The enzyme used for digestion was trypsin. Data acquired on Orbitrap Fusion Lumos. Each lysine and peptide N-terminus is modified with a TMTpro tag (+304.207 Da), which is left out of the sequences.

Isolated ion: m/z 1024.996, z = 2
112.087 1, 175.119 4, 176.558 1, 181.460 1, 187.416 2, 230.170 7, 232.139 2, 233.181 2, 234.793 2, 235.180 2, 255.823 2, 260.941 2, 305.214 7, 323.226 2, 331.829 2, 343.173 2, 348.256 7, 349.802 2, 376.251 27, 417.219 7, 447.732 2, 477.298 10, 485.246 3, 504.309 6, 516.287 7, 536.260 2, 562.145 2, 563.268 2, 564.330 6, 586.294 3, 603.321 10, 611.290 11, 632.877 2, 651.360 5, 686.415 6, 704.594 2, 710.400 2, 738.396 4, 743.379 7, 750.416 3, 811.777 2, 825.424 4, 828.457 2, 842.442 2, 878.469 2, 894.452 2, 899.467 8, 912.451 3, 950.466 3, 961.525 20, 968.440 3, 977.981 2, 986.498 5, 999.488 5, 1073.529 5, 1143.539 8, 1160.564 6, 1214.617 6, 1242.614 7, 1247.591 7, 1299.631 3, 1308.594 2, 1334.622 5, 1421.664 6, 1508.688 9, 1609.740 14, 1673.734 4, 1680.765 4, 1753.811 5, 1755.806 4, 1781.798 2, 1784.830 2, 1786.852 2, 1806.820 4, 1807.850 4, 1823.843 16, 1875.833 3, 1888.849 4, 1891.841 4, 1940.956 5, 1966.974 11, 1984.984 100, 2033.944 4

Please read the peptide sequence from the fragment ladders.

Precursor (2+) at m/z 1024.996: neutral mass 2047.977 Da.

Series: y; read from: C-terminus; start: water plus a proton (19.018):
y1 175.119: +156.101 = R
y2 232.139: +57.020 = G
y4 417.219: +185.080 = perhaps A + N, or G + Q (order unknown)
y5 516.287: +99.068 = V
y6 603.321: +87.034 = S
y(n) 1673.734: +1070.413 = a gap of unknown composition
From the end of the y ladder to the whole peptide (MH+): 375.25 = A with the terminal +304.21

b ions in order from the N-terminus, measured from a proton (1.007):
b1 376.251: +375.244 = A with the terminal +304.21
b2 477.298: +101.047 = T
b3 564.330: +87.032 = S
b4 651.360: +87.030 = S
b5 738.396: +87.036 = S
b6 825.424: +87.028 = S
b7 912.451: +87.027 = S
b8 999.488: +87.037 = S
b10 1143.539: +144.051 = perhaps G + S (order unknown)
b11 1242.614: +99.075 = V
b12 1299.631: +57.017 = G

From b 1299.631, y 603.321 and the neutral mass: 147.04 = M(+15.99)

That gives ATSSSSSS[144.051 Da]VGM(ox)SV[185.080 Da]GR; these steps do not settle the rest.

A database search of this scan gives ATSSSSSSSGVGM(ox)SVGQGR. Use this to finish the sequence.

SG weighs 144.053, for the gap of 144.051.
GQ weighs 185.080, for the gap of 185.080.
Peptide mass: 2047.977 Da (calculated).

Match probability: 99%
Peak annotations: 112.09: imm(R-NH3); 175.12: y_1; 232.14: y_2; 305.21: tag ion; 343.17: y_3-NH3; 348.26: a_1; 376.25: b_1; 417.22: y_4; 477.30: b_2; 516.29: y_5; 564.33: b_3; 586.29: y_6-NH3; 603.32: y_6; 651.36: b_4; 710.40: a_5; 738.40: b_5; 743.38: y_8-CH4SO; 825.42: b_6; 842.44: y_9-CH4SO; 894.45: b_7-H2O; 899.47: y_10-CH4SO; 912.45: b_7; 986.50: y_11-CH4SO; 999.49: b_8; 1073.53: y_12-CH4SO; 1143.54: b_10; 1160.56: y_13-CH4SO; 1214.62: a_11; 1242.61: b_11; 1247.59: y_14-CH4SO; 1299.63: b_12; 1334.62: y_15-CH4SO; 1421.66: y_16-CH4SO; 1508.69: y_17-CH4SO; 1609.74: y_18-CH4SO; 1673.73: y_18